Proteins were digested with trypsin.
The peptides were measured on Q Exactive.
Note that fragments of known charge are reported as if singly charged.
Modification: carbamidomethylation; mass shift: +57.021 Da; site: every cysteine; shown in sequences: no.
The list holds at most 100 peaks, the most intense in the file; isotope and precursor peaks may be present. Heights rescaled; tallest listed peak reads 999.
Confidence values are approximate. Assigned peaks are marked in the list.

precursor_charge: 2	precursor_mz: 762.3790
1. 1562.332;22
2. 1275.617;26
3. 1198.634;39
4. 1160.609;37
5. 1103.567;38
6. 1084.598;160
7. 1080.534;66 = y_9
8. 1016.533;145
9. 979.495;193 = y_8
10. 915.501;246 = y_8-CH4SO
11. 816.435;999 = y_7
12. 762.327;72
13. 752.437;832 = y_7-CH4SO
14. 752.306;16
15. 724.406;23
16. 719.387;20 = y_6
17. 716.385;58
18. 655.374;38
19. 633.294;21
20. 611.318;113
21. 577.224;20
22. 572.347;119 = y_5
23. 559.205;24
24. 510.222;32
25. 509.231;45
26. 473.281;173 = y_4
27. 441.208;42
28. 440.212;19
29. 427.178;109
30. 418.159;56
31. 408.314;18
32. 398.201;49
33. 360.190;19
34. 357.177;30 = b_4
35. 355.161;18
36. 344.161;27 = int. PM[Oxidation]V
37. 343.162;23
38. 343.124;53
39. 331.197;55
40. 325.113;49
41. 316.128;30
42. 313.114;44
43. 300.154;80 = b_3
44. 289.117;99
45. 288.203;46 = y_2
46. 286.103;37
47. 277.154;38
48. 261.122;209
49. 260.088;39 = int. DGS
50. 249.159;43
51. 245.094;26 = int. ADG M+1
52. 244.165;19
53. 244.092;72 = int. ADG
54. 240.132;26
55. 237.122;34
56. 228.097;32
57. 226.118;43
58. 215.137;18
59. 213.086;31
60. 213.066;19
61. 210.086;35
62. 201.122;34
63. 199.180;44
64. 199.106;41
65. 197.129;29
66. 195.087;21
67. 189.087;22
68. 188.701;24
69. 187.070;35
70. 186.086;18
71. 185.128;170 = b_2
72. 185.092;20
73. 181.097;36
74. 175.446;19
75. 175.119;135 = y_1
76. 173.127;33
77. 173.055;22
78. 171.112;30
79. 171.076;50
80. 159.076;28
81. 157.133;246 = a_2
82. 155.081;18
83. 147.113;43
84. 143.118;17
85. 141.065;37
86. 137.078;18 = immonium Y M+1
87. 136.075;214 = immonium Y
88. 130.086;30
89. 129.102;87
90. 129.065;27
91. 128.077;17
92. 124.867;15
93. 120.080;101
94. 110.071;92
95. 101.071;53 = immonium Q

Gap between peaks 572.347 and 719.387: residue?
The interval measures 147.040 and matches methionine (M) with oxidation, residue mass 147.035.

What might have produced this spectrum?
- LADGSTYPM[Oxidation]VGQLR (prob. 99%)

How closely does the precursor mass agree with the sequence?
Theoretical m/z = 762.3798, thus error = -1.0 ppm.

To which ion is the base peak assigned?
m/z 816.435, ion y_7, the last 7 residues (PMVGQLR), charge 1+.

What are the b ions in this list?
b2, b3 and b4.